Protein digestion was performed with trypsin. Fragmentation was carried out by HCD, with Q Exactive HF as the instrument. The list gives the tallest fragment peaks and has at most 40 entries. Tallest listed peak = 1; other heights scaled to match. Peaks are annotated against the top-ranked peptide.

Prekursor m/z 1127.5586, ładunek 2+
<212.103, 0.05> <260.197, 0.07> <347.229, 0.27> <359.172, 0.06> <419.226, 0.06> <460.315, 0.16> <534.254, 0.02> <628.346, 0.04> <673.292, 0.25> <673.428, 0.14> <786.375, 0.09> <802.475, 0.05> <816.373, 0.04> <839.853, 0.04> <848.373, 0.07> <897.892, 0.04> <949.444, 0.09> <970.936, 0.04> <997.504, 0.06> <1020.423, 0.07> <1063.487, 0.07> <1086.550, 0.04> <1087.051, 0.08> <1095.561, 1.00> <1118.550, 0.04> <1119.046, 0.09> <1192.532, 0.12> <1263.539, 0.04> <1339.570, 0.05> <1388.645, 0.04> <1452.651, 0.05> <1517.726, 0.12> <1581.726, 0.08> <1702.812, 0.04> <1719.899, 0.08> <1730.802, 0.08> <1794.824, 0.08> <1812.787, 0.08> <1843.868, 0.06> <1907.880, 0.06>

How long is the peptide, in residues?
Residue count: 20.

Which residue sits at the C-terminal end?
Lysine, K.

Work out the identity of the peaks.
260.197,y(2)
347.229,y(3)
460.315,y(4)
673.428,y(7)
802.475,y(8)
673.292,b(6)
786.375,b(7)
949.444,b(8)
1063.487,b(9)
1192.532,b(10)
1339.570,b(11)
1452.651,b(12)
848.373,b(15)++
1794.824,b(16)
897.892,b(16)++
1907.880,b(17)
1388.645,b(12)-CH4SO
839.853,b(15)-NH3++
1730.802,b(16)-CH4SO
1095.561,parent-CH4SO++
1118.550,parent-H2O++
1119.046,parent-NH3++

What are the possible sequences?
TREGNDLYNEM[+15.9949]IEGGVISLK
Reliability: confident, 99%